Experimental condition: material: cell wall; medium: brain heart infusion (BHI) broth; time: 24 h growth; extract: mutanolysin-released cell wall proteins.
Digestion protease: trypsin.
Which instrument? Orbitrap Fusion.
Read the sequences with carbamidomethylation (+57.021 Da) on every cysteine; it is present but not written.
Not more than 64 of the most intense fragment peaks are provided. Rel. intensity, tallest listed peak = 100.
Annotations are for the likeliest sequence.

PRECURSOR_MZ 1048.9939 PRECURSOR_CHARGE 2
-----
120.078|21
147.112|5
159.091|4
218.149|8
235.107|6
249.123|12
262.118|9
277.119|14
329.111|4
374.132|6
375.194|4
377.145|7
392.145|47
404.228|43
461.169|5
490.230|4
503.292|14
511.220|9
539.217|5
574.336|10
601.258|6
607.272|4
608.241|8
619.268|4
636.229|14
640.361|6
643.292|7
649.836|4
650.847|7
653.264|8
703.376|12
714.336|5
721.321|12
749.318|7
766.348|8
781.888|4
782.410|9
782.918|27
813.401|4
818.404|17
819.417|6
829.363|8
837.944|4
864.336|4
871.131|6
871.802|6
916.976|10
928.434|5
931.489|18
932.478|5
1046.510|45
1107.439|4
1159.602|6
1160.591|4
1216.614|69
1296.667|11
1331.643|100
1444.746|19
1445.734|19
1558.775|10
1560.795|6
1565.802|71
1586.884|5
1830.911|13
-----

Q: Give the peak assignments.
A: Imm-F = 120.08; y1 = 147.11; Imm-W = 159.09; y2 = 218.15; a2 = 249.12; internal FN = 262.12; b2 = 277.12; b3-H2O = 374.13; internal DFN = 377.15; b3 = 392.15; y3 = 404.23; internal DFNL = 490.23; y4 = 503.29; a4 = 511.22; b4 = 539.22; y5 = 574.34; b5-NH3 = 636.23; b5 = 653.26; y6 = 703.38; b6-NH3 = 749.32; b6 = 766.35; y7 = 818.40; b7-NH3 = 864.34; y8 = 931.49; y9 = 1046.51; y10 = 1159.60; y11 = 1216.61; y12 = 1331.64; y13 = 1444.75; y14 = 1558.78

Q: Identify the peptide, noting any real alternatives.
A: FEDFNLDGLDIDEAVWAK
Estimated probability: 0.99

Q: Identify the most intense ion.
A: m/z 1331.643 corresponds to y12, i.e. the last 12 residues (DGLDIDEAVWAK), charge 1+.

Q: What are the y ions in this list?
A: y1, y2, y3, y4, y5, y6, y7, y8, y9, y10, y11, y12, y13 and y14.